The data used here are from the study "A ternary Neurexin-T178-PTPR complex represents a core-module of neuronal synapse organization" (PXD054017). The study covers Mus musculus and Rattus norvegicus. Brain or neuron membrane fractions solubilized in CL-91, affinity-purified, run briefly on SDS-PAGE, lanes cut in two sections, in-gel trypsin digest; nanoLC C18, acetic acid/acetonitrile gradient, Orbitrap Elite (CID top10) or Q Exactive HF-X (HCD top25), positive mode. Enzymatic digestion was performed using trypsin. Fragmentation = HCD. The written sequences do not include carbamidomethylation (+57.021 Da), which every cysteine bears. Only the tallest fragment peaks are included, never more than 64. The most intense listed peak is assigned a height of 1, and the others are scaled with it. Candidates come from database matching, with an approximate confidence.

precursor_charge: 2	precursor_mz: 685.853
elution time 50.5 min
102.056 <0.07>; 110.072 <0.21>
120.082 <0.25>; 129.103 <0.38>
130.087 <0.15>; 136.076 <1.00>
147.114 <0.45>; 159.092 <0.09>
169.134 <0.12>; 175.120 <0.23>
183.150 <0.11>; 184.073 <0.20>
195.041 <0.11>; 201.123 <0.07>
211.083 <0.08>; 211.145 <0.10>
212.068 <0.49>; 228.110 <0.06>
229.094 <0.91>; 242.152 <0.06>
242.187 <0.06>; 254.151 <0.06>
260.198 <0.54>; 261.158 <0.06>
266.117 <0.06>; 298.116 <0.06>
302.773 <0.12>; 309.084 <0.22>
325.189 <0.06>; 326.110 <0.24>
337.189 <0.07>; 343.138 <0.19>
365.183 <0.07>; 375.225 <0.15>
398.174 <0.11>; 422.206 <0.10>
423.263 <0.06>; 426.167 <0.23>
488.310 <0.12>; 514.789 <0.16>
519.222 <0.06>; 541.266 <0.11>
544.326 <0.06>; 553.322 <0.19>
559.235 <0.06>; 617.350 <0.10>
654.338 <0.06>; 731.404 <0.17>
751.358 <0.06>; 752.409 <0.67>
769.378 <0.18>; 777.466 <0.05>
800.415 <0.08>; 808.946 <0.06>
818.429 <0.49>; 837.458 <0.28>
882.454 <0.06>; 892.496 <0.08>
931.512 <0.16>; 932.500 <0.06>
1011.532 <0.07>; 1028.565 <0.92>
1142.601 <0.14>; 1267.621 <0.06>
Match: NNNPLSNELDLK
Conf.: 99%
Formula: C57H95N17O22
Monoisotopic mass: 1369.6838 Da
Explained intensity: 54%
Bonds covered: 10 of 11
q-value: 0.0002
Neutral mass: 1369.691 Da
Residues the ladder does not order: none
Ion assignments: 147.114 = y1, 260.198 = y2, 375.225 = y3, 488.310 = y4, 617.350 = y5, 731.404 = y6, 818.429 = y7, 931.512 = y8, 1028.565 = y9, 514.789 = y9^2, 1142.601 = y10, 229.094 = b2, 343.138 = b3, 129.103 = y1-18, 130.087 = y1-17, 242.187 = y2-18, 800.415 = y7-18, 1011.532 = y9-17, 211.083 = b2-18, 212.068 = b2-17, 326.110 = b3-17, 183.150 = int. PL-28, 201.123 = int. LS, 211.145 = int. PL, 325.189 = int. NPL, 541.266 = int. PLSNE, 102.056 = imm(E)